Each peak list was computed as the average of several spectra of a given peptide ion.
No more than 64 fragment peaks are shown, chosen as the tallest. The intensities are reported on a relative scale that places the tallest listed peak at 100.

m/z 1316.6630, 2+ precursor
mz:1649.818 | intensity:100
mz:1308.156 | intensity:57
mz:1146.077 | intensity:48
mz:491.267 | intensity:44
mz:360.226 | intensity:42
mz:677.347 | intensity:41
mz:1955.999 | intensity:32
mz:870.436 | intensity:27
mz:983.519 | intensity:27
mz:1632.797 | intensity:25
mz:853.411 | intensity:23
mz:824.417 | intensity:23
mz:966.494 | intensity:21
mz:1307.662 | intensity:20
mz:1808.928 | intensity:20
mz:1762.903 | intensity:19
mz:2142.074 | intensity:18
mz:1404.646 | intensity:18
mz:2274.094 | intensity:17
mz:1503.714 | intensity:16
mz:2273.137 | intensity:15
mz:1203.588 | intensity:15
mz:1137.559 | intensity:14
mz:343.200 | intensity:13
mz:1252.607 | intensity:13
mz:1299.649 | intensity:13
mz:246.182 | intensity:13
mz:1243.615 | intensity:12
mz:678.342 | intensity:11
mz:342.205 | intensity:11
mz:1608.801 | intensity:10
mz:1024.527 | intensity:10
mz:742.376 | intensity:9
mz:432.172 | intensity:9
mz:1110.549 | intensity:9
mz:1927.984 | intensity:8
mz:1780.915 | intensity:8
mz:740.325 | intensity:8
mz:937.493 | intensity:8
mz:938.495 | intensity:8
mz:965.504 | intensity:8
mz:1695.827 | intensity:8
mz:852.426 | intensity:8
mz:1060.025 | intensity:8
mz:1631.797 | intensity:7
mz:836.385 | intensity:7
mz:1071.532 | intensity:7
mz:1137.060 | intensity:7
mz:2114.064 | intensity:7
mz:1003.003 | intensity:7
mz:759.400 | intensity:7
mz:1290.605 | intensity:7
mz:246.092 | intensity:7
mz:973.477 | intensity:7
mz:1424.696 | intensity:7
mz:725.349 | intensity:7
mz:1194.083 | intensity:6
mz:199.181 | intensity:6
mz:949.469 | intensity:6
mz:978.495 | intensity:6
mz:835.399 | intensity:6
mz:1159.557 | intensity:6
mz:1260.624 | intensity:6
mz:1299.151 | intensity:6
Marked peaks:
- y(13), 1649.818
- precursor-NH3++, 1308.156
- y(19)++, 1146.077
- y(4), 491.267
- y(3), 360.226
- y(5), 677.347
- b(17), 1955.999
- b(8), 870.436
- b(9), 983.519
- y(13)-NH3, 1632.797
- b(8)-NH3, 853.411
- y(6), 824.417
- b(9)-NH3, 966.494
- precursor-H2O++, 1307.662
- b(16), 1808.928
- y(14), 1762.903
- b(18), 2142.074
- y(19)-NH3, 2274.094
- b(19), 2273.137
- y(20)++, 1203.588
- y(19)-NH3++, 1137.559
- y(3)-NH3, 343.200
- y(2), 246.182
- b(21)++, 1243.615
- y(5) isotope, 678.342
- b(3), 342.205
- b(14), 1608.801
- y(8), 1024.527
- b(7), 742.376
- int WMN, 432.172
- y(18)++, 1110.549
- a(17), 1927.984
- a(16), 1780.915
- y(7), 937.493
- y(7) isotope, 938.495
- b(9)-H2O, 965.504
- b(15), 1695.827
- b(8)-H2O, 852.426
- y(17)++, 1060.025
- y(13)-H2O, 1631.797
- b(18)++, 1071.532
- b(19)++, 1137.060
- a(18), 2114.064
- y(16)++, 1003.003
- int MN, 246.092
- y(11), 1424.696
- b(7)-NH3, 725.349
- b(20)++, 1194.083
- a(2), 199.181
- b(17)++, 978.495
Plausible peptides: {"ILDATNNQLPQDRESLFWMNVK": 0.99}
Bond coverage: 17 of 21
Residues whose order the peaks leave open: P10-Q11, D12-E14

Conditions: Origin (species): Escherichia coli. Fragmentation by HCD.